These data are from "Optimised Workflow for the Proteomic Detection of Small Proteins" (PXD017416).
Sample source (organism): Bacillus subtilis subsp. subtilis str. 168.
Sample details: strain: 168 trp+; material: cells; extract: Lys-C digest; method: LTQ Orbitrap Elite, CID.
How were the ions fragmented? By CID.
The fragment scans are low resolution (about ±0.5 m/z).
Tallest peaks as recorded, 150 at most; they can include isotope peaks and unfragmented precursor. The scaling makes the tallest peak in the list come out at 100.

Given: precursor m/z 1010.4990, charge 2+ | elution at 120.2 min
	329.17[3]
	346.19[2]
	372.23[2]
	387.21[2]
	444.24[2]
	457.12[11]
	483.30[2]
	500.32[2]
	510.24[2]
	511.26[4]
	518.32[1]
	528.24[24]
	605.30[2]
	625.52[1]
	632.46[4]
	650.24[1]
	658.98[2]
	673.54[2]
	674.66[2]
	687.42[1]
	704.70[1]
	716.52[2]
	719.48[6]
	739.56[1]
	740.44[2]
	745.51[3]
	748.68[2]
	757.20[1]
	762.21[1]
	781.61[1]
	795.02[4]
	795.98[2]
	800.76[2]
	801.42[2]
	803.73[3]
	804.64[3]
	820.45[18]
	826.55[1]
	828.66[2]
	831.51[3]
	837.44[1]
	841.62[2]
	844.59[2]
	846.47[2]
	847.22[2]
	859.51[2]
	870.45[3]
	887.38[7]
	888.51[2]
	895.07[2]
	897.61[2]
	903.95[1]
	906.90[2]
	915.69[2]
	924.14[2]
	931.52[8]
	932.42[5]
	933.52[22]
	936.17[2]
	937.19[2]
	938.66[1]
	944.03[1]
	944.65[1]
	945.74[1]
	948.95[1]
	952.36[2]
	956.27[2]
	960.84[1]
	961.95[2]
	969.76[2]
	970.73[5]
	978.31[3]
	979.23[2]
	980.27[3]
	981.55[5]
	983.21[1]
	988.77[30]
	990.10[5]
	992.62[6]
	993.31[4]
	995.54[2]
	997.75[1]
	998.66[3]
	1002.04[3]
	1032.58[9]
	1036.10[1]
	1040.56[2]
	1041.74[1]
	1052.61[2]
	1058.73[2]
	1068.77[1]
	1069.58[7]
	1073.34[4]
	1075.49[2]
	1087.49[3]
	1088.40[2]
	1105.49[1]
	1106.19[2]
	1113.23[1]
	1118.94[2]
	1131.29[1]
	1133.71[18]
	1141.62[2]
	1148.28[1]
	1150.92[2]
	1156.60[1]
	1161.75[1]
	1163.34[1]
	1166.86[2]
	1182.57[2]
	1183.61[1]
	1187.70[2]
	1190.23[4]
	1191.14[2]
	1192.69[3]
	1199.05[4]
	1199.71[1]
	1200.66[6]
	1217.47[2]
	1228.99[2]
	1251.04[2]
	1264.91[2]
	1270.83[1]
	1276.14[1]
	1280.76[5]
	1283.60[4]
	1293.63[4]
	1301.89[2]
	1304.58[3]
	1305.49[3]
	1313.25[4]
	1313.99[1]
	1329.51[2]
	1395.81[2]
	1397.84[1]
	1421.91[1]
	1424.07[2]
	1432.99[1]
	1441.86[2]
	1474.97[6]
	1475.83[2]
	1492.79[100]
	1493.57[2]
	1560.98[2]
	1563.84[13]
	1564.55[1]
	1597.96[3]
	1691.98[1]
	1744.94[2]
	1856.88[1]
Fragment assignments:
1492.79	y13
528.24	b5
933.52	y8
1133.71	y10
820.45	y7
1563.84	y14
457.12	b4
1032.58	y9
887.38	b8
1069.58	b10-H2O
719.48	y6
1200.66	b11
1280.76	y11
1283.60	b12-H2O
511.26	b5-NH3
870.45	b8-NH3
329.17	b3
1597.96	b15-H2O
1087.49	b10
605.30	y5
1395.81	y12
510.24	b5-H2O
1744.94	b16
846.47	y15²⁺
888.51	b8 M+1
1088.40	b10 M+1
Best match: [Carbamidomethyl]-VGDQAPDFTVLTNSLEEK
Posterior probability: 0.65
Close rivals: other - 0.35
Neutral mass: 2018.983 Da